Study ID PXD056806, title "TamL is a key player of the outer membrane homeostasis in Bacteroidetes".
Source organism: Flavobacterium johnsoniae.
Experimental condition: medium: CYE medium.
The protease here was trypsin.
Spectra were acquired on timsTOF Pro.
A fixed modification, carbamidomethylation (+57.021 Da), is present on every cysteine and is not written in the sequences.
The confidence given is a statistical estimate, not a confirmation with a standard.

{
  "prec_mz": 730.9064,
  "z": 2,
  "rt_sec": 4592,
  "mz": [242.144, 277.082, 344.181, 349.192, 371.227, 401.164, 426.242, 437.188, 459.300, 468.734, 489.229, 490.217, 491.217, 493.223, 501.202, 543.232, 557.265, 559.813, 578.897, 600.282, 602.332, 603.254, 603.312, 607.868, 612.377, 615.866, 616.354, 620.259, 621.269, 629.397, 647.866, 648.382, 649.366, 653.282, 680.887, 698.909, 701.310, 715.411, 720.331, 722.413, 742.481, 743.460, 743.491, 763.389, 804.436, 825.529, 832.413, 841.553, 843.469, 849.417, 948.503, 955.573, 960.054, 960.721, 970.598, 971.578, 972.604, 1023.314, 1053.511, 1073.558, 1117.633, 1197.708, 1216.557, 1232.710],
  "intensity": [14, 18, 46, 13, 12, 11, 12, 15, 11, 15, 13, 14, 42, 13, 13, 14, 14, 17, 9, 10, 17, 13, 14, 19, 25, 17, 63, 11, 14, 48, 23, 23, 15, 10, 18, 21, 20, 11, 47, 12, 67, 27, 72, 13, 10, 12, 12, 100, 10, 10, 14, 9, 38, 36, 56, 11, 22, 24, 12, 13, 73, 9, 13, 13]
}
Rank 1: TELM[Oxidation]EVIGLALQK, very high
Mods: oxidation on M4
Molecular formula: C64H113N15O21S
Precursor error: +1.8 ppm
Share of listed intensity explained: 40%
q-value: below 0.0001
From protein: alcohol dehydrogenase (SAMN05444388_11243, A0A1M5TUD4)
Position in protein: 295-307
Order not fixed by the main ion series: T1-E2, G8-L9, L11-K13
Peak annotations: 344.181 [b3+], 371.227 [y3-NH3+], 459.300 [y4+], 491.217 [b4+], 612.377 [y6-NH3+], 615.866 [y11++], 620.259 [b5+], 629.397 [y6+], 698.909 [p-CH4SO++], 701.310 [b6-H2O+], 742.481 [y7+], 832.413 [b7+], 841.553 [y8+], 970.598 [y9+], 1073.558 [b10+], 1117.633 [y10+]